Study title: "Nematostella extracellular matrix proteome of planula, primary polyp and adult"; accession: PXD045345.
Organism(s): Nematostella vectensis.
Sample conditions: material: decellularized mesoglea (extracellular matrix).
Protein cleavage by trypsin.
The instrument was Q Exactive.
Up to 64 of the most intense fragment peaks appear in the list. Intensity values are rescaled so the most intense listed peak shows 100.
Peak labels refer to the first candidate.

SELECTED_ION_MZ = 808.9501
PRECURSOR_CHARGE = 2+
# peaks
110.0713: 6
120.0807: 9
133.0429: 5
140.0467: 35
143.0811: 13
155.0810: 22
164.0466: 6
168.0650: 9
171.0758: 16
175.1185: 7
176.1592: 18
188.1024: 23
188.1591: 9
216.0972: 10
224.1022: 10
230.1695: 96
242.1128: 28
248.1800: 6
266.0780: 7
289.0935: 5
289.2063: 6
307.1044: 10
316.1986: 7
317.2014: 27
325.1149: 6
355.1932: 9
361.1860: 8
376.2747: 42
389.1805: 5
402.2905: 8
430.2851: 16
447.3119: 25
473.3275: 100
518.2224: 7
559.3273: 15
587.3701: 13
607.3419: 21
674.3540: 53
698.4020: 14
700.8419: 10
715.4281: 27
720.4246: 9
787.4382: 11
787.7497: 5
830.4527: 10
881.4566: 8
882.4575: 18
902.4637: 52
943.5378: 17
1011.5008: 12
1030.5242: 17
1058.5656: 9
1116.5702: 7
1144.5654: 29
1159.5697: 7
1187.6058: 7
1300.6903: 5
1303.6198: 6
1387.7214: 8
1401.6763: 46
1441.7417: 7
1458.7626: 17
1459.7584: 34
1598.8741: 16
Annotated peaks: 376.2747: y1+; 473.3275: y2+; 587.3701: y3+; 715.4281: y4+; 830.4527: y5+; 943.5378: y6+; 1058.5656: y7+; 1187.6058: y8+; 1300.6903: y9+; 317.2014: b1+; 430.2851: b2+; 559.3273: b3+; 674.3540: b4+; 787.4382: b5+; 902.4637: b6+; 1030.5242: b7+; 1144.5654: b8+; 698.4020: y4-NH3+; 289.2063: a1+; 402.2905: a2+; 1116.5702: a8+; 230.1695: intact tag
Peptide: (+229.16)-SIEDLDQNPK(+229.16) [firm]
Modifications: a TMT 6/10/11-plex tag on the N-terminus and a TMT 6/10/11-plex tag on K10
Calculated mass: 1615.8823 Da
Precursor mass error: +2.1 ppm
Share of listed intensity explained: 52%
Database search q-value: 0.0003
Measured neutral mass: 1615.886 Da
Order taken from the database: none